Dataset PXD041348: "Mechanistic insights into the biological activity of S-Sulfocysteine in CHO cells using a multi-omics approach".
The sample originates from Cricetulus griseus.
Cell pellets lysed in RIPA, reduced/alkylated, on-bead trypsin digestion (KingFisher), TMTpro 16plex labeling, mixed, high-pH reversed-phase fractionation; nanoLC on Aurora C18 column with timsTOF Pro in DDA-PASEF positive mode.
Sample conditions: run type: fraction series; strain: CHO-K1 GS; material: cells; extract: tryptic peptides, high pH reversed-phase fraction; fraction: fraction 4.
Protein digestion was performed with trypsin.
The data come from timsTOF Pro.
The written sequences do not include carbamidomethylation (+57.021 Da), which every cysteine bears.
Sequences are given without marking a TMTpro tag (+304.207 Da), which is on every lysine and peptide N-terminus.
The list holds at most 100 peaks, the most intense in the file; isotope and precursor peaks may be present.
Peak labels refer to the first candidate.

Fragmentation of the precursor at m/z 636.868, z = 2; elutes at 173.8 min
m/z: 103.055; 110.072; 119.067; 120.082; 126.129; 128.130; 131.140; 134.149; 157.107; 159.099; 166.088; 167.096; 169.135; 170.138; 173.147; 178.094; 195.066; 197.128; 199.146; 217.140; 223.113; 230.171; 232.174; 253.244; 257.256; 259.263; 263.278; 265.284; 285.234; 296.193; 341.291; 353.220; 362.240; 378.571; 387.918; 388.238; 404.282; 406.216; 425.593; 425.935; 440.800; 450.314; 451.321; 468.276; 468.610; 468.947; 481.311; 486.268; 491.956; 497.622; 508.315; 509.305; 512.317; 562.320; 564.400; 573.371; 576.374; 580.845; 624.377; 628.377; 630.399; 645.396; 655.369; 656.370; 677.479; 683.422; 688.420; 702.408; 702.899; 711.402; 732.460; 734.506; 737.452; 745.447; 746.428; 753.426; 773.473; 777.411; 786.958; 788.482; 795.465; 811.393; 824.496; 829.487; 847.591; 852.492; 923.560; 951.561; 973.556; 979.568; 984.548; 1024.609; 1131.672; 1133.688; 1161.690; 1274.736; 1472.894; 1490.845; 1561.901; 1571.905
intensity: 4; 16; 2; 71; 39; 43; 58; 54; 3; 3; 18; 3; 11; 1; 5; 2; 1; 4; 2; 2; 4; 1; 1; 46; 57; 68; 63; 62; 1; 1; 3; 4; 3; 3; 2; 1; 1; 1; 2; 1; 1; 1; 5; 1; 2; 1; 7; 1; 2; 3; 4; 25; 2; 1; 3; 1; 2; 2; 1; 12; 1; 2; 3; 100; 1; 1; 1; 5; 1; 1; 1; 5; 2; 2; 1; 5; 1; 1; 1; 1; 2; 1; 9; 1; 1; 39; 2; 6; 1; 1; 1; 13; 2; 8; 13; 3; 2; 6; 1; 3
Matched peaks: y1 166.088, b1 362.240, b2 509.305, b3 656.370, b4 753.426, b5 852.492, b6 951.561, a2 481.311, a3 628.377, a5 824.496, imm(F) 120.082, reporter 126.129, reporter 128.130, reporter 131.140, reporter 134.149
Matches:
#1 GFFPVVVGF 0.98
Mods: only the fixed ones; Calculated mass: 1271.7239 Da; Matched intensity: 49%; Bonds covered: 7 of 8; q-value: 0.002; Organism: Cricetulus griseus